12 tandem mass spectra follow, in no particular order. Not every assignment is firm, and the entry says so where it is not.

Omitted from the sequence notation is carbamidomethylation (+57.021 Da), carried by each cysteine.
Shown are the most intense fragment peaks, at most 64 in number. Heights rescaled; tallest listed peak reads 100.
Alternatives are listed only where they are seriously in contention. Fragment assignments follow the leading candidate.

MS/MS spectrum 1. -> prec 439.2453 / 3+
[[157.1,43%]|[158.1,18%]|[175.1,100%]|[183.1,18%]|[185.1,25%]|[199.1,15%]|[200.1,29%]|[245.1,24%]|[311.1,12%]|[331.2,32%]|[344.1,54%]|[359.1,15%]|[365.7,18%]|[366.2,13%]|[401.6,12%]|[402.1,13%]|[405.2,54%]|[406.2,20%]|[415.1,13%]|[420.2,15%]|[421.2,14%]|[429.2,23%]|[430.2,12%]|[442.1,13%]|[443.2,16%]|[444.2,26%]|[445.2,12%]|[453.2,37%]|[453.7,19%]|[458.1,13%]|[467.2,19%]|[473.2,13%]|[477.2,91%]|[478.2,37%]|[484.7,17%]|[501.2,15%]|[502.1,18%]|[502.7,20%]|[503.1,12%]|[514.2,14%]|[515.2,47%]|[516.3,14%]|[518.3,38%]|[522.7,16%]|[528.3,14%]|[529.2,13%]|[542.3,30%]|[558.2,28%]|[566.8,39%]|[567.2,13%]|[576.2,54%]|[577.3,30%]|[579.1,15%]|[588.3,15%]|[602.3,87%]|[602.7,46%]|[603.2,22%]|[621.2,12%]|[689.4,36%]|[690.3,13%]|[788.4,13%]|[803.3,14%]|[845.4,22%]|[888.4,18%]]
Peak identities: y1 +R = 175.1, y4 +GST = 420.2, y5 +G = 477.2, y6 +V = 576.2, y7 +L = 689.4, y8 +V = 788.4, y9^2 +V = 444.2, y11^2 +DE = 566.8, b2 +AI = 185.1, b4 +DE = 429.2, b5 +V = 528.3, y4-H2O = 402.1, a2 or y1-H2O = 157.1, y5+i = 478.2, y7+i = 690.3
Proposed sequence: AIDEVVLVGGSTR
Match probability: 99%

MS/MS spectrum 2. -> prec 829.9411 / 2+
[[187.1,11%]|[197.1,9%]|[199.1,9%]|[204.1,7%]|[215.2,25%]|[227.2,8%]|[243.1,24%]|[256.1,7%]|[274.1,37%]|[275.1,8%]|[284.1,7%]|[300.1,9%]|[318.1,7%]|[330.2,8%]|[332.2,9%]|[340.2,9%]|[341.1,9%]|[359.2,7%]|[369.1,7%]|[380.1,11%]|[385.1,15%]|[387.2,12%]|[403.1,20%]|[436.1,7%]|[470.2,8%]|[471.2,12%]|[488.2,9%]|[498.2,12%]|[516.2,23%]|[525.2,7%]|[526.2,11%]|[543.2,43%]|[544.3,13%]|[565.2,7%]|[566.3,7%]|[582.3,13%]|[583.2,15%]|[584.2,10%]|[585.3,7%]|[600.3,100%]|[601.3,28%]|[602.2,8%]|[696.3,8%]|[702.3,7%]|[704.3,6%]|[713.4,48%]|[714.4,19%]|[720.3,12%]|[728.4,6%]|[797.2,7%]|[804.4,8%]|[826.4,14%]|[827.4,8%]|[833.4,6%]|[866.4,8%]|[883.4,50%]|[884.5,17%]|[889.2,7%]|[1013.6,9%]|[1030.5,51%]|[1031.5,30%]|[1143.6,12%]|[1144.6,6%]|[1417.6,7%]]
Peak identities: y2 +GK = 204.1, y3 +A = 275.1, y4 +G = 332.2, y6 +PN = 543.2, y7 +G = 600.3, y8 +L = 713.4, y9 +L = 826.4, y10 +G = 883.4, y11 +F = 1030.5, y12 +I = 1143.6, b2 +IE = 243.1, b3 +S = 330.2, b4 +G = 387.2, b5 +E = 516.2, b8 +IFG = 833.4, y2-NH3 = 187.1, y6-H2O = 525.2, y6-NH3 = 526.2, y7-H2O = 582.3, y7-NH3 = 583.2, y8-NH3 = 696.3, y10-NH3 = 866.4, y11-NH3 = 1013.6, b4-H2O = 369.1, b5-H2O = 498.2, a2 = 215.2, a4 = 359.2, a5 = 488.2, y6+i = 544.3, y8+i = 714.4, y9+i = 827.4, y10+i = 884.5, y11+i = 1031.5, y12+i = 1144.6
Proposed sequence: IESGEIFGLLGPNGAGK
Match probability: 99%

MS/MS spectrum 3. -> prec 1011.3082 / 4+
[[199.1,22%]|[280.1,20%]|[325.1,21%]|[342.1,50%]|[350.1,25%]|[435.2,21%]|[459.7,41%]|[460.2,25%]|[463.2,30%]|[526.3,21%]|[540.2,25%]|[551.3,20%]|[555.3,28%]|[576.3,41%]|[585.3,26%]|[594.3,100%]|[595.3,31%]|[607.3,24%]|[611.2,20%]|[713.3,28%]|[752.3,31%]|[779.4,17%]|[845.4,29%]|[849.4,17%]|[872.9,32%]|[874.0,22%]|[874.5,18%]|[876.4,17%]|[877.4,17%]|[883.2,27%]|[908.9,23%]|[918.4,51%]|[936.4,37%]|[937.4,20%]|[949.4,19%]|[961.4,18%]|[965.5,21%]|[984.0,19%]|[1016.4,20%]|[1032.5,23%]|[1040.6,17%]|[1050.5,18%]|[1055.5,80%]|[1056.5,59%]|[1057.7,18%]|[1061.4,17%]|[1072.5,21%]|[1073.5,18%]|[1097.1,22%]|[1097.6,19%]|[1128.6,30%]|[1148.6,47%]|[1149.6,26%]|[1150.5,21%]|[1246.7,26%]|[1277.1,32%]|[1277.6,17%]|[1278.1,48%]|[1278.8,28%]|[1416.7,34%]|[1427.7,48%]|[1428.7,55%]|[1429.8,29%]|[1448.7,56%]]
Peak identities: y5 = 585.3, y7 +FL = 845.4, y9 +PI = 1055.5, y12 +PFK = 1427.7, y15^2 +GM(+15.99)L = 872.9, y19^2 = 1072.5, y20^2 +L = 1128.6, y23^2 +PTV = 1277.1, b5 = 594.3, b8 +PSA = 849.4, b9 +S = 936.4, b11 +LV = 1148.6, b4-H2O = 463.2, b5-H2O = 576.3, b9-H2O = 918.4, b3-H2O or y6^2 = 350.1, y26^3 or y17^2 = 965.5, b5+i = 595.3, b9+i = 937.4, y9+i = 1056.5
Proposed sequence: EHTILPSASLVPEDPTVLLTIAGM(+15.99)LPFKPIFLGQQPR
Match probability: 90%

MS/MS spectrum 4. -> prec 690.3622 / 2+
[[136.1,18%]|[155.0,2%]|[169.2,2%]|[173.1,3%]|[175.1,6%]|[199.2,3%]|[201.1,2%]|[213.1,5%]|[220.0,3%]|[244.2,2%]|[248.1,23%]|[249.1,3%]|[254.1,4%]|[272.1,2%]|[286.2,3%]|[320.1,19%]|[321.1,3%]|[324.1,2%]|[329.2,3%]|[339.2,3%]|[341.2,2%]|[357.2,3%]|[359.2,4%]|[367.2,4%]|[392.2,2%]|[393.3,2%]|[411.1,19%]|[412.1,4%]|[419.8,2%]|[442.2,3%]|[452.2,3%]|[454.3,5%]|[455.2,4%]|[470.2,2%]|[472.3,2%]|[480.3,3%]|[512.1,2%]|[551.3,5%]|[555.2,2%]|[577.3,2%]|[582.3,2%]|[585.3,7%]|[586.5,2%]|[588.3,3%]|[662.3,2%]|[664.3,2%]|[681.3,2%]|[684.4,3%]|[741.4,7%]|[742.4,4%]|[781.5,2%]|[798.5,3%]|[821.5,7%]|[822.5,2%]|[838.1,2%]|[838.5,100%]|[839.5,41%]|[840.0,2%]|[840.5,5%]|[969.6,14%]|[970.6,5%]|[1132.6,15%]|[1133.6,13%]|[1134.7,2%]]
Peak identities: y1 +R = 175.1, y3 +AI = 359.2, y4 +L = 472.3, y5 +L = 585.3, y6 +V = 684.4, y7 +G = 741.4, y8 +P = 838.5, y8^2 = 419.8, y9 +M = 969.6, y10 +Y = 1132.6, b2 +SC = 248.1, b3 +Y = 411.1, y3-H2O = 341.2, y4-H2O = 454.3, y8-NH3 = 821.5, a2 = 220.0, precursor-H2O^2 = 681.3, immonium Y = 136.1, b3+i = 412.1, y5+i = 586.5, y7+i = 742.4, y8-NH3+i = 822.5, y8+i = 839.5, y9+i = 970.6, y10+i = 1133.6
Proposed sequence: SCYMPGVLLAIR
Match probability: 99%

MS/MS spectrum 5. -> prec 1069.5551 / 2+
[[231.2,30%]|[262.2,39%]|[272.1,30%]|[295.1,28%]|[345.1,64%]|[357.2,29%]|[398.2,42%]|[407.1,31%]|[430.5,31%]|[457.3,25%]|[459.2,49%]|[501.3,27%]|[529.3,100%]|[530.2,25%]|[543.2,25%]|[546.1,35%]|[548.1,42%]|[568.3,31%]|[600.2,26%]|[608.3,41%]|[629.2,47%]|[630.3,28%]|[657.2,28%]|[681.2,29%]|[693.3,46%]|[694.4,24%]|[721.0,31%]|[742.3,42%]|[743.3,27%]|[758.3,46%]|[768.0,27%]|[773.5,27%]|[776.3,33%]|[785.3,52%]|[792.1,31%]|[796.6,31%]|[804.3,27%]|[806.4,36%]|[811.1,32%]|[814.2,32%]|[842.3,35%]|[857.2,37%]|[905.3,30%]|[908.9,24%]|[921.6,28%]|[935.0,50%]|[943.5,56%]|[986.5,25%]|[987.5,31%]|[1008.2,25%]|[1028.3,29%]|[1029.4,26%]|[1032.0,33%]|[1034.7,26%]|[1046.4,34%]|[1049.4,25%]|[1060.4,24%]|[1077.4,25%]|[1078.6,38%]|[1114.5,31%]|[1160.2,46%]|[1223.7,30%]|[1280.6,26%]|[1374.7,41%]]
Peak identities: y3 +M(+15.99)IK = 407.1, y6 +AQS = 693.3, y7 +L = 806.4, y8 +V = 905.3, y10 +AT = 1077.4, b3 +TKD = 345.1, b5 +IA = 529.3, b8 +GDG = 758.3, y15-H2O^2 = 768.0, b6-H2O = 568.3, b12-H2O = 1114.5, a5 = 501.3, precursor-H2O^2 = 1060.4, b5+i = 530.2, y6+i = 694.4
Proposed sequence: TKDIAGDGTTTATVLAQSM(+15.99)IK
Match probability: 90%

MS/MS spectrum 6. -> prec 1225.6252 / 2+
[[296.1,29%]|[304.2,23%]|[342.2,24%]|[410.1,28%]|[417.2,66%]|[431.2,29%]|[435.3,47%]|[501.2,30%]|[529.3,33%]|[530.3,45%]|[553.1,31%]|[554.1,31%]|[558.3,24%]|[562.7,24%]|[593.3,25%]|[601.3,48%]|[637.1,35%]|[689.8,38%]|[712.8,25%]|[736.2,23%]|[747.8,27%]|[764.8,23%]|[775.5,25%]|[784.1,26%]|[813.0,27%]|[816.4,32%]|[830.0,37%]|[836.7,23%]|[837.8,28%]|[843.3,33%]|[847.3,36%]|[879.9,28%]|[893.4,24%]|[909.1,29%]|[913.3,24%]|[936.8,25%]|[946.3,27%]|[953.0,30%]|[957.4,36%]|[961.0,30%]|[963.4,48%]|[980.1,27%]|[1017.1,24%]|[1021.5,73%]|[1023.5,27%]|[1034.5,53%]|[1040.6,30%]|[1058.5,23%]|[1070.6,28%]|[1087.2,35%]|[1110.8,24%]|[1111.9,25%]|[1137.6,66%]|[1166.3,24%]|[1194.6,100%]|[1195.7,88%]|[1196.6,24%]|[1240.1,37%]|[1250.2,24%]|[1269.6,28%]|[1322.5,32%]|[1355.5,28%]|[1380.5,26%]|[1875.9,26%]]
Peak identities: y2 +ER = 304.2, y3 +L = 417.2, y4 +I = 530.3, y5 +A = 601.3, y9 = 1040.6, y10 +P = 1137.6, y11 +G = 1194.6, y12 +Q = 1322.5, y9-NH3 = 1023.5, b5-H2O = 558.3, y11+i = 1195.7
Proposed sequence: EGIYIQM(+15.99)NYQGPPTQIAILER
Match probability: 90%

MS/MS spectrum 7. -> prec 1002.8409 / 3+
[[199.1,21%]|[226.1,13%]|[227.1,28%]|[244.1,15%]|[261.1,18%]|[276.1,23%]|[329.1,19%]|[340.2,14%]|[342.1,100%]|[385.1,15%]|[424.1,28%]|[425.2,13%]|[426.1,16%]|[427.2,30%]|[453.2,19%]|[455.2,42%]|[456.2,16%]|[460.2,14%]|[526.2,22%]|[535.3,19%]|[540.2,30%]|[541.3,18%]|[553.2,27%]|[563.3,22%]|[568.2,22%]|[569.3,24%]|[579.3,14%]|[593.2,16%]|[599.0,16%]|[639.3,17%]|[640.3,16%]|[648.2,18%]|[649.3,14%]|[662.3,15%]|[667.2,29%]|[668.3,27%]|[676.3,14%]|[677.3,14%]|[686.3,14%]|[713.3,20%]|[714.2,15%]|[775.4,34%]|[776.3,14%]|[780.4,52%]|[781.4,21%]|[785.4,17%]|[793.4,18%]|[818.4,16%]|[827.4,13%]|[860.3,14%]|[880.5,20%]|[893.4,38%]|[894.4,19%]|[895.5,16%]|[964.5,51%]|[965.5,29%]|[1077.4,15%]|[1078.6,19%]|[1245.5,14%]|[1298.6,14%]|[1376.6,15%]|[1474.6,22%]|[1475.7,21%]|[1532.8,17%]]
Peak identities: none
Proposed sequence: no reliable match

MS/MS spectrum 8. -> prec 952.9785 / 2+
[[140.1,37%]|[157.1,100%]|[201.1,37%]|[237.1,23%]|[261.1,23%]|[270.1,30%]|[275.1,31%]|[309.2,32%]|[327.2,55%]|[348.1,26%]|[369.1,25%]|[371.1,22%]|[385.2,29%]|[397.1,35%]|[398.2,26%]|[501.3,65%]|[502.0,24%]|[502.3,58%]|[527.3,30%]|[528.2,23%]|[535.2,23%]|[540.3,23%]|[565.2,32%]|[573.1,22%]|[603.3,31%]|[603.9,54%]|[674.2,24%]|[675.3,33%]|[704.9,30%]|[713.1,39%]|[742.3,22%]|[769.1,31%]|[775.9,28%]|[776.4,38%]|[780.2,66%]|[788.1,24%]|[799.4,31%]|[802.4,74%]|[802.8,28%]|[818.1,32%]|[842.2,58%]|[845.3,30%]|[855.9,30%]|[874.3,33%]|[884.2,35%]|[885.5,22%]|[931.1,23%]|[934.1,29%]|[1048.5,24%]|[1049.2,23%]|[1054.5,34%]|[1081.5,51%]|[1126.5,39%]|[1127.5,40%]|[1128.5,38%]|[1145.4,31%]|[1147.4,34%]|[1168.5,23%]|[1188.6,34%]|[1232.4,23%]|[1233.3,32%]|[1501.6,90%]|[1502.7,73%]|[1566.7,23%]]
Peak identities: y3 +GAK = 275.1, y5 +PE = 501.3, b2 +IS = 201.1, b7 = 780.2, b14 = 1501.6, b3-H2O = 270.1, b4-H2O = 369.1, b14+i = 1502.7
Proposed sequence: ISSVTYEPLADEVPEGAK
Match probability: 25%

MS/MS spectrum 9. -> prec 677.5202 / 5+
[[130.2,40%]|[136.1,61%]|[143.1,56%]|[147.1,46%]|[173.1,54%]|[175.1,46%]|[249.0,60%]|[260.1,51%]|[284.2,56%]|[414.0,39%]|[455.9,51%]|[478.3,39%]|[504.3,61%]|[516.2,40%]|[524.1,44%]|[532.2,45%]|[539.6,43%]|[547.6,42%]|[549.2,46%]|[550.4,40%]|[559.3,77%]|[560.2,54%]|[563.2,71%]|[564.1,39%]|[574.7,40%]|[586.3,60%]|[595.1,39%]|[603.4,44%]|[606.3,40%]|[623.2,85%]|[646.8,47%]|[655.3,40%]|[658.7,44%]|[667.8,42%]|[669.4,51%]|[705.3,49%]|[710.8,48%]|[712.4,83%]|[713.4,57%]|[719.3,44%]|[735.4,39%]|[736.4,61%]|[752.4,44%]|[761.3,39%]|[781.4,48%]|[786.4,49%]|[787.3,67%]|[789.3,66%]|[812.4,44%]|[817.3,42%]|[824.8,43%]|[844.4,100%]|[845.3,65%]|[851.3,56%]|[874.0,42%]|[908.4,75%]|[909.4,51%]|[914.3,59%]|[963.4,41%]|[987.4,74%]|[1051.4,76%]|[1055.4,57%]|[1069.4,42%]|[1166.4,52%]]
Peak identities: y1 +K = 147.1, y2 +I = 260.1, y5 +M(+15.99)ES = 623.2, y6 +I = 736.4, y7 +D = 851.3, y8 +G = 908.4, y9 +F = 1055.4, a2 = 173.1, immonium Y = 136.1, y8+i = 909.4
Proposed sequence: LSTAIARPETQVHTHM(+15.99)CYSEFGDIM(+15.99)ESIK
Match probability: 90%

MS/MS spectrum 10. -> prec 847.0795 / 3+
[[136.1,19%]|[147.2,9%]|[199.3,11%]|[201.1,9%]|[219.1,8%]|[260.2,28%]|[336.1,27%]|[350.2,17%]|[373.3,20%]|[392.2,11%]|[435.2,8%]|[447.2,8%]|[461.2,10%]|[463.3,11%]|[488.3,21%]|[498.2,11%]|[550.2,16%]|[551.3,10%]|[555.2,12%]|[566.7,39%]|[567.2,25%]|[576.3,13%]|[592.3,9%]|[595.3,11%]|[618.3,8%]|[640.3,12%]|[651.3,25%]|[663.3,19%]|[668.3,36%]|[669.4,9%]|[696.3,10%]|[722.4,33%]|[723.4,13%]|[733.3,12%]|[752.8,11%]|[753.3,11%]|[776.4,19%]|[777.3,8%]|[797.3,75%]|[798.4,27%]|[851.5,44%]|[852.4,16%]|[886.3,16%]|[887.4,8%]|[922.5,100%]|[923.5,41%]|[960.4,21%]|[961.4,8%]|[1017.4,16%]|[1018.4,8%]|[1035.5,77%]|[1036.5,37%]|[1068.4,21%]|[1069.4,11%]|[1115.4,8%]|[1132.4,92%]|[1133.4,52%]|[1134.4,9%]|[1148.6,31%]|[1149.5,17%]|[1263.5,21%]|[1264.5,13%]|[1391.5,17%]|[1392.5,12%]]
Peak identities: y1 +K = 147.2, y2 +L = 260.2, y3 +L = 373.3, y4 +D = 488.3, y5 +Y = 651.3, y6 +A = 722.4, y7 +E = 851.5, y8 +A = 922.5, y9 +I = 1035.5, y10 +L = 1148.6, b4 = 498.2, b5 +G = 555.2, b6 +I = 668.3, b7 +E = 797.3, b8 +Y = 960.4, b9 +G = 1017.4, b10 +D = 1132.4, b10^2 = 566.7, b11 +M = 1263.5, b12 +Q = 1391.5, b12^2 = 696.3, b13^2 +L = 752.8, b10-NH3 = 1115.4, a2 = 219.1, a6 = 640.3, immonium Y = 136.1, b6+i = 669.4, y6+i = 723.4, b7+i = 798.4, y7+i = 852.4, y8+i = 923.5, b8+i = 961.4, b9+i = 1018.4, y9+i = 1036.5, b10+i = 1133.4, y10+i = 1149.5, b11+i = 1264.5, b12+i = 1392.5
Proposed sequence: M(+15.99)VHNGIEYGDMQLIAEAYDLLK
Match probability: 99%

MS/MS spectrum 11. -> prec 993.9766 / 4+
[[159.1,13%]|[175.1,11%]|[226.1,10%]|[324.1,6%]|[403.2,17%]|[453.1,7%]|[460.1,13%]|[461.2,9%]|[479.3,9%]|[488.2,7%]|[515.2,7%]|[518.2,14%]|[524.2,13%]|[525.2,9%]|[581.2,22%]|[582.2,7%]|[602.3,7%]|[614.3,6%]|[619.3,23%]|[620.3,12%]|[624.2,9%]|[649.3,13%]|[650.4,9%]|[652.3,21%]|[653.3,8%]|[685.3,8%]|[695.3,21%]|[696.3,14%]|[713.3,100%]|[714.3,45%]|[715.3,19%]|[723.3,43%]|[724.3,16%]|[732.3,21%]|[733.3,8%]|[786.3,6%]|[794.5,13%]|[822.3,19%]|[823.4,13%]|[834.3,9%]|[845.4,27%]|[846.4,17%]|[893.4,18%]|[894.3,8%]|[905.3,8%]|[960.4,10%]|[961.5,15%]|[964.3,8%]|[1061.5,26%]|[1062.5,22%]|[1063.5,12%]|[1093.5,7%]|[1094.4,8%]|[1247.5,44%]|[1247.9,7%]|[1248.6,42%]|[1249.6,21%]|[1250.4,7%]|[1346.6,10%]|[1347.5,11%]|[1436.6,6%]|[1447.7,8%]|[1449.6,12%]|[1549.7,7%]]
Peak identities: y1 +R = 175.1, y3 +LD = 403.2, y4 +D = 518.2, y5 +T = 619.3, y6 +L = 732.3, y7 +L = 845.4, y8 +D = 960.4, y9 +T = 1061.5, y10 +W = 1247.5, y10^2 = 624.2, y11 +V = 1346.6, y12 +T = 1447.7, b4 = 460.1, b6 +PG = 614.3, b7 +V = 713.3, y5-NH3 = 602.3, b7-H2O = 695.3, b14-NH3 = 1347.5, a7 = 685.3, immonium W = 159.1, y5+i = 620.3, b7+i = 714.3, y6+i = 733.3, y7+i = 846.4
Proposed sequence: M(+15.99)SPQPGVPPEEAGAAVAAESSTGTWTTVWTDLLTDLDR
Match probability: 90%

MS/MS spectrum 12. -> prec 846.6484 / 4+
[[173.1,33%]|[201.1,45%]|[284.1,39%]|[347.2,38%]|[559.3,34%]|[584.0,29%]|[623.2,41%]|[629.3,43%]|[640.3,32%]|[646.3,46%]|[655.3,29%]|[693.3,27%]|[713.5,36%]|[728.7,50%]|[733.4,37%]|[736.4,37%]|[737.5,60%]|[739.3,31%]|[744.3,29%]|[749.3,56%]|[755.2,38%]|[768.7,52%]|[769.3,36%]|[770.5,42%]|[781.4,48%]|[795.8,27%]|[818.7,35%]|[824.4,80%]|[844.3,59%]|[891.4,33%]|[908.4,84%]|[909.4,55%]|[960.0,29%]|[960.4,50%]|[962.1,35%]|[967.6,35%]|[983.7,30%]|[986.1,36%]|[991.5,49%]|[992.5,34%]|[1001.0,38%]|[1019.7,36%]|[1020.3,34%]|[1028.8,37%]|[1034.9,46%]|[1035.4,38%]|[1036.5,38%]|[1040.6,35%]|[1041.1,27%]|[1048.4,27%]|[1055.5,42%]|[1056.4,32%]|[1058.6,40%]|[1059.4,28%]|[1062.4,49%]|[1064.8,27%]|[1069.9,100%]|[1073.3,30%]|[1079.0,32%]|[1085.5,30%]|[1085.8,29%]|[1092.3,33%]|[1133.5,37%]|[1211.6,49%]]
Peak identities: y3 +SIK = 347.2, y5 +M(+15.99)E = 623.2, y6 +I = 736.4, y8 +GD = 908.4, y9 +F = 1055.5, b2 +LS = 201.1, b7 = 713.5, b10 +PET = 1040.6, b14-H2O^2 = 744.3, a2 = 173.1, b18-H2O^2 or b18-NH3^2 = 1048.4, y8+i = 909.4, y9+i = 1056.4
Proposed sequence: LSTAIARPETQVHTHM(+15.99)CYSEFGDIM(+15.99)ESIK
Match probability: 90%

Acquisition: The biological material was derived from Trichodesmium erythraeum IMS101. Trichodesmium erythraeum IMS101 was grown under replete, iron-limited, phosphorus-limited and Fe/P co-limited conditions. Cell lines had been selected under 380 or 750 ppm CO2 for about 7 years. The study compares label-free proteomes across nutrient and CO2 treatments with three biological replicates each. Protease used: trypsin. Instrument = Orbitrap Fusion. The fragment scans are low resolution (about ±0.5 m/z).